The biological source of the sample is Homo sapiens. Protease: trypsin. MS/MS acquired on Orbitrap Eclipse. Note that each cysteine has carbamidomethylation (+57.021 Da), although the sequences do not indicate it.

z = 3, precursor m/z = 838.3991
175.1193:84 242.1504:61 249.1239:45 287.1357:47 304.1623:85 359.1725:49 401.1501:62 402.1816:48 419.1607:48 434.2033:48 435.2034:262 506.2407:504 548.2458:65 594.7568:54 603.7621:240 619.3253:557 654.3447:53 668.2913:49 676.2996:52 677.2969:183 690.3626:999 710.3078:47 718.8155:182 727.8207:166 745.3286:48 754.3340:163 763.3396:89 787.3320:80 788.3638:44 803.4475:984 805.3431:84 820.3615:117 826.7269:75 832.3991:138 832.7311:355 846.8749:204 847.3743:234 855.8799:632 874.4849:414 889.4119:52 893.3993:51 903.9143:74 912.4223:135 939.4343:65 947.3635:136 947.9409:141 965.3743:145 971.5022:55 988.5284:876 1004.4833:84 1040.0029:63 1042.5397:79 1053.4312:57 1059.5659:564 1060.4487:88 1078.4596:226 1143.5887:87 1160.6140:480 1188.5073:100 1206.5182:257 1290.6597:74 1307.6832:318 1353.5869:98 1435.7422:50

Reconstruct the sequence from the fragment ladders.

The 3+ precursor at m/z 838.3991 corresponds to a neutral mass of 2512.175 Da.

y ions in order from the C-terminus, measured from water plus a proton (19.018):
y1 175.1193: +156.1015 = R
y2 304.1623: +129.0430 = E
y3 435.2034: +131.0411 = M
y4 506.2407: +71.0373 = A
y5 619.3253: +113.0846 = L/I
y6 690.3626: +71.0373 = A
y7 803.4475: +113.0849 = L/I
y8 874.4849: +71.0374 = A
y9 988.5284: +114.0435 = N
y10 1059.5659: +71.0375 = A
y11 1160.6140: +101.0481 = T
y12 1307.6832: +147.0692 = F
y13 1435.7422: +128.0590 = Q
From the last y ion up to MH+: 1077.44 = an unassigned stretch

b ions: N-terminus first, starting mass one proton (1.007):
b ion 419.1607: +418.1534 = an unassigned stretch
b ion 676.2996: +257.1389 = possibly E + K, or R + T
b ion 805.3431: +129.0435 = E
b ion 965.3743: +160.0312 = C(+57.02)
b ion 1078.4596: +113.0853 = L/I
b ion 1206.5182: +128.0586 = Q
b ion 1353.5869: +147.0687 = F

What the steps support is [gap 418.1534][gap 257.1389]ECLQFTANALALAMER; they leave the rest open. Read L as L or I.

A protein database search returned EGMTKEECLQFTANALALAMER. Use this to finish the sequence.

EGMT accounts for the 418.1534 gap (calc. 418.152).
KE accounts for the 257.1389 gap (calc. 257.138).
Calculated mass 2512.176 Da; observed 2512.175 Da.

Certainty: very strong, 99%
Fragment annotation: y6 at 690.3626 | y7 at 803.4475 | y9 at 988.5284 | b15^2 at 855.8799 | y10 at 1059.5659 | y5 at 619.3253 | y4 at 506.2407 | y11 at 1160.6140 | y8 at 874.4849 | parent-17^3 at 832.7311 | y12 at 1307.6832 | y3 at 435.2034 | b10 at 1206.5182 | b10^2 at 603.7621 | b15-17^2 at 847.3743 | b9 at 1078.4596 | b15-18^2 at 846.8749 | b11^2 at 677.2969 | b12-18^2 at 718.8155 | b12^2 at 727.8207 | b13-18^2 at 754.3340 | b8 at 965.3743 | b17^2 at 947.9409 | parent-18^3 at 832.3991 | b8-18 at 947.3635 | b16^2 at 912.4223 | b14^2 at 820.3615 | b10-18 at 1188.5073 | b11 at 1353.5869 | b13^2 at 763.3396 | b9-18 at 1060.4487 | y11-17 at 1143.5887 | y2 at 304.1623 | y1 at 175.1193 | b18^2 at 1004.4833 | b7 at 805.3431 | b7-18 at 787.3320 | y10-17 at 1042.5397 | y12-17 at 1290.6597 | b16-17^2 at 903.9143 | b17-17^2 at 939.4343 | b19^2 at 1040.0029 | b4-18 at 401.1501 | LQ internal at 242.1504 | y9-17 at 971.5022 | b10-18^2 at 594.7568 | y12^2 at 654.3447 | b6 at 676.2996 | y13 at 1435.7422 | b11-18^2 at 668.2913 | FTAN internal at 434.2033 | CLQ internal at 402.1816 | b4 at 419.1607 | y2-17 at 287.1357 | FT internal at 249.1239